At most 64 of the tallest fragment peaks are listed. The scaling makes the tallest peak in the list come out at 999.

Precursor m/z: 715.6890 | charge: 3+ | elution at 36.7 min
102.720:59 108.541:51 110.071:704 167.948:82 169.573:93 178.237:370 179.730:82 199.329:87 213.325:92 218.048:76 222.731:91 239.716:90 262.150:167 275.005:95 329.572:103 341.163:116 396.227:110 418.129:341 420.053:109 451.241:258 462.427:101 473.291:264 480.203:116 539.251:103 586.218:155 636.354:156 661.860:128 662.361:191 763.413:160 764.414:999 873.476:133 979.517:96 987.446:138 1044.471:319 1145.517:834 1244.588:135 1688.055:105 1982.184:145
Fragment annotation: 110.07 [imm(H)], 451.24 [b6 2+], 473.29 [b3], 636.35 [b4], 764.41 [b5], 987.45 [y9], 1044.47 [y10], 1145.52 [y11], 1244.59 [y12]
Suggested sequence: (tmt)-SGVYQHVTGEMMGGHAVR [90%]
Chemical formula: C88[13C]4H146N27[15N]O27S2
Monoisotopic mass: 2144.0458 Da
Cleavages seen: 7 of 17
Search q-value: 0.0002
Measured neutral mass: 2144.045 Da
Residues whose order the peaks leave open: S1-V3, E10-R18

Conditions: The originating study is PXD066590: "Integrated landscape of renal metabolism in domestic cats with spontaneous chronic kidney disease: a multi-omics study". Origin (species): Felis catus. The study profiles metabolic reprogramming in the kidneys of domestic cats with spontaneous chronic kidney disease, comparing healthy controls, early-stage (IRIS 1/2) and late-stage (IRIS 3/4) CKD. Renal cortex and medulla proteomes were measured with TMT 6-plex multiplexing, with pooled reference channels in every set, alongside serum metabolomics and tissue RNA-seq. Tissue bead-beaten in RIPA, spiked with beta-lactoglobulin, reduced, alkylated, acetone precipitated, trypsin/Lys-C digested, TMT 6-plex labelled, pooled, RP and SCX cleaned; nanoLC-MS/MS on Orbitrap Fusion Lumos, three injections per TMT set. The sample: material: kidney medulla. The proteins were cleaved with trypsin. The mass spectrometer used for acquisition was Orbitrap Fusion Lumos.